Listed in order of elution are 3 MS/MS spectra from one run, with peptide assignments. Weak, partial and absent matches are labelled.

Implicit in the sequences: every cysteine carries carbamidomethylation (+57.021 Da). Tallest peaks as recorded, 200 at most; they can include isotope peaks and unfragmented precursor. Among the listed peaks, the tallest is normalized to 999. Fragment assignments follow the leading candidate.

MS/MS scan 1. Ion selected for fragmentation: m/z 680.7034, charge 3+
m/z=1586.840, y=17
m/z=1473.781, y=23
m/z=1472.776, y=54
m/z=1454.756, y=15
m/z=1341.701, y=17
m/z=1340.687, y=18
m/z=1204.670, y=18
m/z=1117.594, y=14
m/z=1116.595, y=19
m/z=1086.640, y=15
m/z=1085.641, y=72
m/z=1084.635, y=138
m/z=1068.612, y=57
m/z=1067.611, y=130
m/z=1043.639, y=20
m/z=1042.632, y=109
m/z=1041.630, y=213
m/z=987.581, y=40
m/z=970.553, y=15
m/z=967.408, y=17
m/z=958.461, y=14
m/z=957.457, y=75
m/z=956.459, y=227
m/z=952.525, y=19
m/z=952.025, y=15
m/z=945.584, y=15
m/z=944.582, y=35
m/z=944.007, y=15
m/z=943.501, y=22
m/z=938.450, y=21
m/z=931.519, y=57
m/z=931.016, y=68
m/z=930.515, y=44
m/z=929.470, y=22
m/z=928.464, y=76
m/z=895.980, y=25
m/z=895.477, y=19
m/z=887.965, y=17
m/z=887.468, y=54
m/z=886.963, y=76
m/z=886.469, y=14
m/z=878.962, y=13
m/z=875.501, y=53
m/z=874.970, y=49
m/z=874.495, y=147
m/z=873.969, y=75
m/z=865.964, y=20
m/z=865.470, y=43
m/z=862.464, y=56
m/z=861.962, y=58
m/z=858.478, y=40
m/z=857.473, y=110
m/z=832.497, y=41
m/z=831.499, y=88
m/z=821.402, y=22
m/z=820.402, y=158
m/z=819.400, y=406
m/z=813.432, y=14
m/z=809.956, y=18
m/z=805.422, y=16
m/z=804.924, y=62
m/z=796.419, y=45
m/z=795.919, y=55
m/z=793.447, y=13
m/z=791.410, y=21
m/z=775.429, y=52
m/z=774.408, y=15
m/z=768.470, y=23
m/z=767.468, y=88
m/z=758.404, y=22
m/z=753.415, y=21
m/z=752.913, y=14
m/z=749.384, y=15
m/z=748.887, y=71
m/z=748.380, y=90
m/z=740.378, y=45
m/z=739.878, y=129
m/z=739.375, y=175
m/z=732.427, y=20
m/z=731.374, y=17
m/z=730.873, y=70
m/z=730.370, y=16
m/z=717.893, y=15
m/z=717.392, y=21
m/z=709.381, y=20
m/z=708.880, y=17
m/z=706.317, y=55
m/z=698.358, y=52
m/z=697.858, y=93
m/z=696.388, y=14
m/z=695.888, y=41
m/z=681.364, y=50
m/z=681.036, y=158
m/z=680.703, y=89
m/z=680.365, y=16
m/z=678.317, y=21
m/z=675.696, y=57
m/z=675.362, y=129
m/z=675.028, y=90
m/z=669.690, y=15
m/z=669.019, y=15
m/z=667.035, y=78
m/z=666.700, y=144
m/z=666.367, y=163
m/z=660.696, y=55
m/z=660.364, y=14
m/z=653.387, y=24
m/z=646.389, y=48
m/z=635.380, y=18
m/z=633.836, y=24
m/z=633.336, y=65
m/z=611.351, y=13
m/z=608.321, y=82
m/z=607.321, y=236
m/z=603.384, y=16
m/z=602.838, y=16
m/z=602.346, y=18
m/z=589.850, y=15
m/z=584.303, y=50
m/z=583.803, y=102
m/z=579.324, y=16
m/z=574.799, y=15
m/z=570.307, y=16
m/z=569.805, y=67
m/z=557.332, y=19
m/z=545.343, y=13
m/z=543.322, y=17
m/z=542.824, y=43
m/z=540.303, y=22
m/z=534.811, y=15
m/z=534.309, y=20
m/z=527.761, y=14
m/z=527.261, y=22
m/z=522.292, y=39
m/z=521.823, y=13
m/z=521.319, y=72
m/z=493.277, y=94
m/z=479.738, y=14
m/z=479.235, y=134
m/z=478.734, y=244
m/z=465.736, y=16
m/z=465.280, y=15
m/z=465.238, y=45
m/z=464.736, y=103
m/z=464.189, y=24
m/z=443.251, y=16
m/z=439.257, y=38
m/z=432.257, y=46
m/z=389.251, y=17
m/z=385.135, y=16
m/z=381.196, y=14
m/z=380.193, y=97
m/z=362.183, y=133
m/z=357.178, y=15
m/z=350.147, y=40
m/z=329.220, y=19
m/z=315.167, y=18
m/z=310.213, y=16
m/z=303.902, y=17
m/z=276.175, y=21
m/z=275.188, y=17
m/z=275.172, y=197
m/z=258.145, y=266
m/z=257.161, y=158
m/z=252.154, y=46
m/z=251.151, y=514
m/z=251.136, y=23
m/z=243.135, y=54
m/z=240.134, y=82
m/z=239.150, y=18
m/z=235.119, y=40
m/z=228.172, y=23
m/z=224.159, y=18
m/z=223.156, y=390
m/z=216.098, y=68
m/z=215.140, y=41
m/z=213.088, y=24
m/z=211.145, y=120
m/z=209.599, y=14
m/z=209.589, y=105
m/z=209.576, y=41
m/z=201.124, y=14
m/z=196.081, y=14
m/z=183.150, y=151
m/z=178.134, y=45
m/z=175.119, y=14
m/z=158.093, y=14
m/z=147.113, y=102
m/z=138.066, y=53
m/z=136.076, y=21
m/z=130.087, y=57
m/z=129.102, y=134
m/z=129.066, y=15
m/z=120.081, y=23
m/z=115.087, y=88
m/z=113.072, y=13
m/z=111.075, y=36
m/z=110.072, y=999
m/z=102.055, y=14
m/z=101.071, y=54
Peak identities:
101.07: imm(Q)
102.06: imm(E)
110.07: imm(H)
111.08: imm(H) iso1
129.10: y1-H2O
130.09: y1-NH3
147.11: y1
183.15: internal-PI-CO
211.15: internal-PI
213.09: internal-PD
215.14: internal-TL
223.16: a2
224.16: a2 iso1
235.12: internal-HP
243.14: internal-LE
251.15: b2
252.15: b2 iso1
257.16: y2-H2O
258.15: y2-NH3
275.17: y2
276.18: y2 iso1
310.21: internal-PIV
350.15: internal-PDH
357.18: internal-EIN
362.18: b3-H2O
380.19: b3
381.20: b3 iso1
432.26: y3
439.26: internal-PIVE
443.25: internal-IVET
464.19: internal-NPDH
465.28: a4
478.73: b8++
479.24: b8++ iso1
479.74: b8++ iso2
493.28: b4
527.26: b9++
527.76: b9++ iso1
534.31: y9-NH3++
534.81: y9-NH3++ iso1
540.30: internal-PIVET
542.82: y9++
543.32: y9++ iso1
545.34: y4
574.80: b10-H2O++
579.32: a5
583.80: b10++
584.30: b10++ iso1
602.35: y10-H2O++
602.84: y10-NH3++
607.32: b5
608.32: b5 iso1
611.35: y10++
633.34: b11++
633.84: b11++ iso1
646.39: y5
653.39: internal-PIVETL
675.03: p-NH3+++
675.36: p-NH3+++ iso1
675.70: p-NH3+++ iso2
680.70: p+++
681.04: p+++ iso1
681.36: p+++ iso2
697.86: b12++
698.36: b12++ iso1
708.88: y12-NH3++
709.38: y12-NH3++ iso1
717.39: y12++
717.89: y12++ iso1
739.38: b13-H2O++
739.88: b13-H2O++ iso1
740.38: b13-H2O++ iso2
748.38: b13++
748.89: b13++ iso1
749.38: b13++ iso2
758.40: y6-NH3
774.41: y13++
775.43: y6
791.41: a7
795.92: b14-H2O++
796.42: b14-H2O++ iso1
804.92: b14++
805.42: b14++ iso1
819.40: b7
820.40: b7 iso1
821.40: b7 iso2
857.47: y7-NH3
858.48: y7-NH3 iso1
874.50: y7
875.50: y7 iso1
886.47: y15-H2O++
886.96: y15-NH3++
887.47: y15-NH3++ iso1
887.97: y15-NH3++ iso2
895.48: y15++
895.98: y15++ iso1
928.46: a8
929.47: a8 iso1
938.45: b8-H2O
943.50: y16-NH3++
944.01: y16-NH3++ iso1
952.03: y16++
952.53: y16++ iso1
956.46: b8
957.46: b8 iso1
958.46: b8 iso2
970.55: y8-NH3
987.58: y8
1067.61: y9-NH3
1068.61: y9-NH3 iso1
1084.64: y9
1085.64: y9 iso1
1086.64: y9 iso2
1204.67: y10-NH3
Suggested sequence: HLEINPDHPIVETLR[Deamidated]QK
Conf.: 55%
Other candidates: HLEINPDHPIVETLRQ[Deamidated]K (40%)
The doubt is over which residue is modified.

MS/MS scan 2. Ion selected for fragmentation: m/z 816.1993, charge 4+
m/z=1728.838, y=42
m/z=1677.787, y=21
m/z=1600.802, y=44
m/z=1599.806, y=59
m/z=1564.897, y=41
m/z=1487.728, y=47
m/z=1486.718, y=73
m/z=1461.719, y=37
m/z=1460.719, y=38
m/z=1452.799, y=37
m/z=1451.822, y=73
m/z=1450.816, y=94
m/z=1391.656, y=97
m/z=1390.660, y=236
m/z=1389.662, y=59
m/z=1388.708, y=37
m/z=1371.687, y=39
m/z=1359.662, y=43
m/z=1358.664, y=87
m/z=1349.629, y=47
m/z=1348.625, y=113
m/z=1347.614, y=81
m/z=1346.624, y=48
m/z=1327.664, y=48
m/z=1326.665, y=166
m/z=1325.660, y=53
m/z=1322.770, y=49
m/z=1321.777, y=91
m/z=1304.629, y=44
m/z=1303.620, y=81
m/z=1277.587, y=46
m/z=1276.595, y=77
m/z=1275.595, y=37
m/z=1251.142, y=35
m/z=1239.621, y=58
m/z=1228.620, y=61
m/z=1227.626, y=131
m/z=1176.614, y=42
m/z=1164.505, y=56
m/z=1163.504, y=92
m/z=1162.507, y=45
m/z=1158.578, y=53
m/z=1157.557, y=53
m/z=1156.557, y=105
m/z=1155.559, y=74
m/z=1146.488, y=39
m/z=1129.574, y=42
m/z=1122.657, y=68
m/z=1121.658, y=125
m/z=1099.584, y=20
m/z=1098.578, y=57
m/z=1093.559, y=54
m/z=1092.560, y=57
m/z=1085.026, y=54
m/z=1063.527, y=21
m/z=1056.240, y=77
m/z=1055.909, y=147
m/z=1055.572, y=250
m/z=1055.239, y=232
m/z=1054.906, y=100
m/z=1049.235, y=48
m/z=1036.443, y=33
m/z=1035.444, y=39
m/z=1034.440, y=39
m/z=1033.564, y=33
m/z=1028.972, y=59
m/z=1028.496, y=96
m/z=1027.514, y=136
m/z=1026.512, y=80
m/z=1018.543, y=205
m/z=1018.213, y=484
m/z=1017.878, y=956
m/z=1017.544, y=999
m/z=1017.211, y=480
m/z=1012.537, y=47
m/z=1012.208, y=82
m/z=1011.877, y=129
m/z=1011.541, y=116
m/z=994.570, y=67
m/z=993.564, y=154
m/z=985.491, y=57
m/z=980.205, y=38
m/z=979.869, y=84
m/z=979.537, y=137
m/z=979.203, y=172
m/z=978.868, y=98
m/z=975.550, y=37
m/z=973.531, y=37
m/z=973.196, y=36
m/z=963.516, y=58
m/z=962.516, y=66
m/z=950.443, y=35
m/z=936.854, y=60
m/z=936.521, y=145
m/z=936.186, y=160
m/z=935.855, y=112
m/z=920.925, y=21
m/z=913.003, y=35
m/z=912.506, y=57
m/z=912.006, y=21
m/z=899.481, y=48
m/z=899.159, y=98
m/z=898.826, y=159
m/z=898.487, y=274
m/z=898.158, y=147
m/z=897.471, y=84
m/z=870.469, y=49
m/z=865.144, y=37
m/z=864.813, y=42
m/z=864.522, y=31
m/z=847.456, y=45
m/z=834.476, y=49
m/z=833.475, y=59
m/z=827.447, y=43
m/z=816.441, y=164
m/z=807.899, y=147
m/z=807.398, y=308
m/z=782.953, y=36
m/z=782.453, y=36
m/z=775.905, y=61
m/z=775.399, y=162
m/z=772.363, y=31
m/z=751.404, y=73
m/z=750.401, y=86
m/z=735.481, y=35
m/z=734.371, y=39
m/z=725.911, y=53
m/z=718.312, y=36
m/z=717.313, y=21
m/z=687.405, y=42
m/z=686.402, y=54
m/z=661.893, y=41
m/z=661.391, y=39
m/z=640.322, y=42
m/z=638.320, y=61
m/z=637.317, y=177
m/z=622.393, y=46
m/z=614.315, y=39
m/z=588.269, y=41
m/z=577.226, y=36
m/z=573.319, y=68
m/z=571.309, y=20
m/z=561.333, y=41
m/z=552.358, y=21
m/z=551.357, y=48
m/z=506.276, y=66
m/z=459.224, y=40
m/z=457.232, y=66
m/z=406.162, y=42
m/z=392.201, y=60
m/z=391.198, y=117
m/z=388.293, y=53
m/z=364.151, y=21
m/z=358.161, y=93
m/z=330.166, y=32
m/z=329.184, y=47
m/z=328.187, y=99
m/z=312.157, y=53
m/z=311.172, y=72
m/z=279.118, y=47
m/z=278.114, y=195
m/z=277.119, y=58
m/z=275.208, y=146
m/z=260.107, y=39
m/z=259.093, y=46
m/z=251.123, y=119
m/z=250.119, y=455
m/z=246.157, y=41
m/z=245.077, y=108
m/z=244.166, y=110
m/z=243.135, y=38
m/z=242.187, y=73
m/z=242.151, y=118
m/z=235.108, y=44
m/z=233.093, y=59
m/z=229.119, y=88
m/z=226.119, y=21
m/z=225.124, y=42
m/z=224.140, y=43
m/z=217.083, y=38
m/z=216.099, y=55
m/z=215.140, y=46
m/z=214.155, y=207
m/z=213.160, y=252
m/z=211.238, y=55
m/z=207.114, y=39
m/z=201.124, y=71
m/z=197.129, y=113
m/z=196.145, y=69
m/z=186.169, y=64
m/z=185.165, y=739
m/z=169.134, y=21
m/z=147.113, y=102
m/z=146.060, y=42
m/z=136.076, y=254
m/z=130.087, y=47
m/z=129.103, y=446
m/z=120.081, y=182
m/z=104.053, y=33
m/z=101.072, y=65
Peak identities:
101.07: imm(Q)
104.05: imm(M)
129.10: y1-H2O
130.09: y1-NH3
136.08: imm(Y)
147.11: y1
185.17: a2
186.17: a2 iso1
213.16: b2
275.21: y2
312.16: internal-IES-H2O
328.19: b3
330.17: internal-IES
358.16: internal-LDE
388.29: y3
457.23: b4
551.36: y4
552.36: y4 iso1
561.33: y9++
622.39: y5
661.39: y11++
661.89: y11++ iso1
725.91: y12++
735.48: y6
782.45: y13++
782.95: y13++ iso1
864.52: y7
897.47: b16-H2O++
898.16: y23+++
898.49: y23+++ iso1
898.83: y23+++ iso2
899.16: y23+++ iso3
912.01: y15++
935.86: y24+++
936.19: y24+++ iso1
936.52: y24+++ iso2
936.85: y24+++ iso3
975.55: y8-H2O
978.87: y25+++
979.20: y25+++ iso1
979.54: y25+++ iso2
979.87: y25+++ iso3
993.56: y8
994.57: y8 iso1
1017.21: y26+++
1017.54: y26+++ iso1
1017.88: y26+++ iso2
1018.21: y26+++ iso3
1054.91: y27+++
1055.24: y27+++ iso1
1055.57: y27+++ iso2
1055.91: y27+++ iso3
1121.66: y9
1122.66: y9 iso1
1321.78: y11
1322.77: y11 iso1
1450.82: y12
1451.82: y12 iso1
Suggested sequence: VLDELTLARADLEMQIESLKEELAYLKK
Conf.: 99%
Calculated mass: 3260.7578 Da | Error: +3.2 ppm | Backbone bonds with an ion: 18 of 27
Another precursor seems to contribute: QLSFEEFIM[Oxidation]LMAR [z=2] - b2 242.15, y2 246.16, b3 329.18, y5 637.32, y6 750.40, y8 1026.51, y9 1155.56, y11 1389.66

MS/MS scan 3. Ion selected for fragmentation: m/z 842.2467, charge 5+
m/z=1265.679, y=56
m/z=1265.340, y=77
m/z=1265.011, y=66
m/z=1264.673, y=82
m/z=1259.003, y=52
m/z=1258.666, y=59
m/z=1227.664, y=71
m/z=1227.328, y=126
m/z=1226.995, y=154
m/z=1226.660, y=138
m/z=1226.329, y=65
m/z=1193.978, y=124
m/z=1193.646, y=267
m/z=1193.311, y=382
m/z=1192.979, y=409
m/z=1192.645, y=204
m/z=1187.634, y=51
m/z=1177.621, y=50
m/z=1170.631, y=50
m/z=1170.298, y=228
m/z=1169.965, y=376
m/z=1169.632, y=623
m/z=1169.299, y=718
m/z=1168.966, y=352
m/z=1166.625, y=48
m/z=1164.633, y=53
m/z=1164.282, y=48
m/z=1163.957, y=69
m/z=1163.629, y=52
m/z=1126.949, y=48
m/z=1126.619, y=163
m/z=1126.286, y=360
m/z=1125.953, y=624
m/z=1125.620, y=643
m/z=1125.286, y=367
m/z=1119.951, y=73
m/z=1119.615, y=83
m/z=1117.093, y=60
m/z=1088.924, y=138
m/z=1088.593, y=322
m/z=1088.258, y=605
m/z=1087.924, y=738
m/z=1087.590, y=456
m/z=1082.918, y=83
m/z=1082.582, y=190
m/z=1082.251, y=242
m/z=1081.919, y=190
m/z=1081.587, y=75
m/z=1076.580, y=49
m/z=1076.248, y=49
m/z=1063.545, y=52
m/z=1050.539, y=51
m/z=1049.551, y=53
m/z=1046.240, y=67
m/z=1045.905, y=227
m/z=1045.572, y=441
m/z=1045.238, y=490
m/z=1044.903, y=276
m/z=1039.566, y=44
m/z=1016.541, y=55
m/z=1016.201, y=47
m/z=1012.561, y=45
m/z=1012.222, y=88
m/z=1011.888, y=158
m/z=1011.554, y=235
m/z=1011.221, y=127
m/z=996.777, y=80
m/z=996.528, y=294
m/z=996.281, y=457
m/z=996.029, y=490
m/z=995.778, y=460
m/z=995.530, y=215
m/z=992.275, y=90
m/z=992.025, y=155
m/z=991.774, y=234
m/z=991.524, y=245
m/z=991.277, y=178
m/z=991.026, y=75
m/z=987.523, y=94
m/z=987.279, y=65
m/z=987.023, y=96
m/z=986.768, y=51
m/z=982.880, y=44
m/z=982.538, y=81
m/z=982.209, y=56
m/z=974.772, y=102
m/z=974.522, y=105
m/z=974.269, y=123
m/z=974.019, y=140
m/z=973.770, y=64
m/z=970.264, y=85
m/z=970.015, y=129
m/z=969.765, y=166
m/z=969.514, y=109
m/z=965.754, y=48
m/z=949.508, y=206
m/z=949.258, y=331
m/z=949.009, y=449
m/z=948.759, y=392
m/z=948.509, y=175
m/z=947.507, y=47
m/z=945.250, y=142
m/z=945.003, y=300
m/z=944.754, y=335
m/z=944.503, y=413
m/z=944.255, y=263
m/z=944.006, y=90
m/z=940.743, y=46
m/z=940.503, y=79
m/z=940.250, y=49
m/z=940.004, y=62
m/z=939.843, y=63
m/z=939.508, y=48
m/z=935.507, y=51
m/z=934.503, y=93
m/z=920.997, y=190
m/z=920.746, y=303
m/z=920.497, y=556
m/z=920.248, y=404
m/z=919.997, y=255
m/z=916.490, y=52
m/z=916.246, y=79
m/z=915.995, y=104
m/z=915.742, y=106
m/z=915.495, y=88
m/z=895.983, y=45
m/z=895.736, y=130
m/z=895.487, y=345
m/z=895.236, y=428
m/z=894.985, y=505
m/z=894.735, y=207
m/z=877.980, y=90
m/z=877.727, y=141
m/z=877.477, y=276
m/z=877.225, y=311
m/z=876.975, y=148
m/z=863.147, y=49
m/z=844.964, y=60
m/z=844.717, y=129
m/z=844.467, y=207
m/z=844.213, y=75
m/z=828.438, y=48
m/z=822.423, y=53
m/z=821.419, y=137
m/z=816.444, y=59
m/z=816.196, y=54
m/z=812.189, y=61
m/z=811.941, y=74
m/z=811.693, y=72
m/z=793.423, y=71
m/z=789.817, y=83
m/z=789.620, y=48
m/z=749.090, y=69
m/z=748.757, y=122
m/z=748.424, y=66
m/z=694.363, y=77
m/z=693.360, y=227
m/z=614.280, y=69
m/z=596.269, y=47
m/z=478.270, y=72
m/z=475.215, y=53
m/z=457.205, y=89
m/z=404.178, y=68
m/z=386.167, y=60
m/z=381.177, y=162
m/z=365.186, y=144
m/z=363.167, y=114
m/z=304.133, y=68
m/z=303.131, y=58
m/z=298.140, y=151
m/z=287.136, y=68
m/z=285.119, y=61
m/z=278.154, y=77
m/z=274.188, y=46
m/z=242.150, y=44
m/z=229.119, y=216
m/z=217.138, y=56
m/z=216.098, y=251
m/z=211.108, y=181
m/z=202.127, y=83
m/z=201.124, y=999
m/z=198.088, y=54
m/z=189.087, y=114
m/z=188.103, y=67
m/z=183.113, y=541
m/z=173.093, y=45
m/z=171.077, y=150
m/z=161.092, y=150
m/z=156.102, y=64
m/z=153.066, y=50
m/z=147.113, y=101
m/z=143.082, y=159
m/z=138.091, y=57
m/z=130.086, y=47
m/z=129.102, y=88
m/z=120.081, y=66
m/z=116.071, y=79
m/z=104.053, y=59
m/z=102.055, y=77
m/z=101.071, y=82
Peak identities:
101.07: imm(Q)
102.06: a1
104.05: imm(M)
129.10: y1-H2O
130.09: y1-NH3
147.11: y1
201.12: a2
202.13: a2 iso1
211.11: b2-H2O
229.12: b2
278.15: y2
285.12: internal-STN-H2O
287.14: internal-NTA
298.14: b3-H2O
303.13: internal-STN
304.13: internal-TAM
365.19: y3
404.18: internal-STNT
478.27: y4
614.28: b6-H2O
693.36: y6
694.36: y6 iso1
748.42: y19+++
748.76: y19+++ iso1
749.09: y19+++ iso2
793.42: y14-H2O++
821.42: y7
822.42: y7 iso1
934.50: y8
935.51: y8 iso1
939.51: y24+++
939.84: y24+++ iso1
982.21: y25+++
982.54: y25+++ iso1
982.88: y25+++ iso2
1011.22: y26+++
1011.55: y26+++ iso1
1011.89: y26+++ iso2
1012.22: y26+++ iso3
1044.90: y27+++
1045.24: y27+++ iso1
1045.57: y27+++ iso2
1045.91: y27+++ iso3
1063.55: y9
1087.59: y28+++
1087.92: y28+++ iso1
1088.26: y28+++ iso2
1088.59: y28+++ iso3
1125.29: y29+++
1125.62: y29+++ iso1
1125.95: y29+++ iso2
1126.29: y29+++ iso3
1168.97: y30+++
1169.30: y30+++ iso1
1169.63: y30+++ iso2
1169.97: y30+++ iso3
1192.65: y31+++
1192.98: y31+++ iso1
1193.31: y31+++ iso2
1193.65: y31+++ iso3
1226.33: y32+++
1226.66: y32+++ iso1
1227.00: y32+++ iso2
1227.33: y32+++ iso3
Suggested sequence: EVSTNTAMIQTSKTEITELRRTLQGLEIELQSQLSMK
Conf.: 99%
Calculated mass: 4206.1876 Da | Error: +2.3 ppm | Backbone bonds with an ion: 19 of 36

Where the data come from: The sample originates from Homo sapiens. Recorded for this sample: material: stimulated saliva; extract: LysC and trypsin digest; method: nano-LC C18 reversed phase, Q Exactive HF, top12 DDA HCD. Digestion of the proteins employed trypsin. Fragmentation | HCD.